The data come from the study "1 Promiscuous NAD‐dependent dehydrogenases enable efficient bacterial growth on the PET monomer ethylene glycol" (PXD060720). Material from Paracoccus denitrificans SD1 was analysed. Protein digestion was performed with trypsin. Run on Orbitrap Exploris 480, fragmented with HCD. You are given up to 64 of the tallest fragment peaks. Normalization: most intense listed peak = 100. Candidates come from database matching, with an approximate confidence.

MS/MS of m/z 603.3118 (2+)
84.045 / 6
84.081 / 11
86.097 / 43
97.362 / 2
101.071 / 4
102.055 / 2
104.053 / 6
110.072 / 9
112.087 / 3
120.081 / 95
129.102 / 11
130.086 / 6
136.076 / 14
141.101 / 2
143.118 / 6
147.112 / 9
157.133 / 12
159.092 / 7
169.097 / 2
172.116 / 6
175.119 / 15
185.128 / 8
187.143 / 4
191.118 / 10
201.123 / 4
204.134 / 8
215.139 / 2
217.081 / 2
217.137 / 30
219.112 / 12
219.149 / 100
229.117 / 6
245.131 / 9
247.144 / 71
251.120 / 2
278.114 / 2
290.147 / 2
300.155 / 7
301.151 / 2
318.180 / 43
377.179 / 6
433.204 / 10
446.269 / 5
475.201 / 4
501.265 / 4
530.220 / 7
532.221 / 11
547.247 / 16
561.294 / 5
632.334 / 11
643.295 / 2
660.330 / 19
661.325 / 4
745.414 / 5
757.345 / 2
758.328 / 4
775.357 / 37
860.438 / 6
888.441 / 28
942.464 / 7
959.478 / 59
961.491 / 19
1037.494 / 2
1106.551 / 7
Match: VFALDLNDNGK [99%]
Modifications: none; Formula: C53H84N14O18; Bonds covered: 10 of 10; Protein: Putative dehydrogenase XoxF (xoxF, P29968); Position in protein: 96-106
Ion assignments:
84.045 / 6 [unassigned]
84.081 / 11 [Imm-K-NH3]
86.097 / 43 [Imm-L/I]
97.362 / 2 [unassigned]
101.071 / 4 [unassigned]
102.055 / 2 [unassigned]
104.053 / 6 [unassigned]
110.072 / 9 [unassigned]
112.087 / 3 [unassigned]
120.081 / 95 [Imm-F]
129.102 / 11 [y(1)-H2O]
130.086 / 6 [y(1)-NH3]
136.076 / 14 [unassigned]
141.101 / 2 [unassigned]
143.118 / 6 [unassigned]
147.112 / 9 [y(1)]
157.133 / 12 [int AL-CO]
159.092 / 7 [unassigned]
169.097 / 2 [unassigned]
172.116 / 6 [unassigned]
175.119 / 15 [unassigned]
185.128 / 8 [int AL]
187.143 / 4 [unassigned]
191.118 / 10 [int FA-CO]
201.123 / 4 [int LD-CO]
204.134 / 8 [y(2)]
215.139 / 2 [unassigned]
217.081 / 2 [unassigned]
217.137 / 30 [unassigned]
219.112 / 12 [int FA]
219.149 / 100 [a(2)]
229.117 / 6 [int LD]
245.131 / 9 [unassigned]
247.144 / 71 [b(2)]
251.120 / 2 [unassigned]
278.114 / 2 [unassigned]
290.147 / 2 [unassigned]
300.155 / 7 [int ALD]
301.151 / 2 [y(3)-NH3]
318.180 / 43 [b(3)]
377.179 / 6 [unassigned]
433.204 / 10 [y(4)]
446.269 / 5 [unassigned]
475.201 / 4 [unassigned]
501.265 / 4 [unassigned]
530.220 / 7 [y(5)-NH3]
532.221 / 11 [unassigned]
547.247 / 16 [y(5)]
561.294 / 5 [unassigned]
632.334 / 11 [unassigned]
643.295 / 2 [unassigned]
660.330 / 19 [y(6)]
661.325 / 4 [unassigned]
745.414 / 5 [unassigned]
757.345 / 2 [y(7)-H2O]
758.328 / 4 [y(7)-NH3]
775.357 / 37 [y(7)]
860.438 / 6 [unassigned]
888.441 / 28 [b(8)]
942.464 / 7 [unassigned]
959.478 / 59 [y(9)]
961.491 / 19 [unassigned]
1037.494 / 2 [unassigned]
1106.551 / 7 [y(10)]